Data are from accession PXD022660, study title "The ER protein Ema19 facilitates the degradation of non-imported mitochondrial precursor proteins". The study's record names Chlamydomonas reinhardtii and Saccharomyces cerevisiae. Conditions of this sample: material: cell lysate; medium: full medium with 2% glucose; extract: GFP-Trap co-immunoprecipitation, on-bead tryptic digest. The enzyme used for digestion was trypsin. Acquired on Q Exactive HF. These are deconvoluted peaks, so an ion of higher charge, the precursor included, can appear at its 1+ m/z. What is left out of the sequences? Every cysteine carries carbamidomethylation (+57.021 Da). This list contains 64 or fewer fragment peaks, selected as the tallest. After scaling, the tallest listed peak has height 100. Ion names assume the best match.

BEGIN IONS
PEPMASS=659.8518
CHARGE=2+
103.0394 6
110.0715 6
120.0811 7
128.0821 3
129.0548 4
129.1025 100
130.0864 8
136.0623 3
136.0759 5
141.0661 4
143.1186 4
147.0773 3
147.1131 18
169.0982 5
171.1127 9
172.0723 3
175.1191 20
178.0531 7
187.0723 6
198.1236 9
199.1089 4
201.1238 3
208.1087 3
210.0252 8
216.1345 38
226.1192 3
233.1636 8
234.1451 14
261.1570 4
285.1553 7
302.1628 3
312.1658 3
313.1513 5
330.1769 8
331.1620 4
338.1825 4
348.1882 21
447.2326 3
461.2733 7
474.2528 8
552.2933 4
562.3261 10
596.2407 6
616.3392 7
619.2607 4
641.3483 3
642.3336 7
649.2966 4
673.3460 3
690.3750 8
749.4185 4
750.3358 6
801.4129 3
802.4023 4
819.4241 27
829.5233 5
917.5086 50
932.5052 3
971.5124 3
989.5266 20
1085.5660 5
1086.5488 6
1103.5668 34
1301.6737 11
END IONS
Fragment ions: y1-H2O = 129.10; b2 = 216.13; y10 = 1103.57; y7 = 819.42; y3 = 348.19; y9 = 989.53; y1 = 147.11; y2 = 234.15; y5 = 562.33; b2-H2O = 198.12; int(GI) = 171.11; b3 = 330.18; y1-NH3 = 130.09; y6 = 690.38; y4 = 461.27; y11++ = 616.34; int(NGI) = 285.16; y10-NH3 = 1086.55; b3-NH3 = 313.15; b10 = 1085.57; y3-NH3 = 331.16; y10++ = 552.29; b2-NH3 = 199.11; int(GI-CO) = 143.12; y7-NH3 = 802.40; int(NG) = 172.07; b3-H2O = 312.17; y7-H2O = 801.41; b9 = 971.51; y8 = 932.51; y6-NH3 = 673.35
First choice: SKNGIEQTINSK, very high, 99%
PTMs: none
Share of listed intensity explained: 64%
Bond coverage: 11 of 11
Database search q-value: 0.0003
Source protein: Valine--tRNA ligase, mitochondrial (VAS1, P07806)
Protein positions: 1053-1064
Organism: Saccharomyces cerevisiae
Order taken from the database: none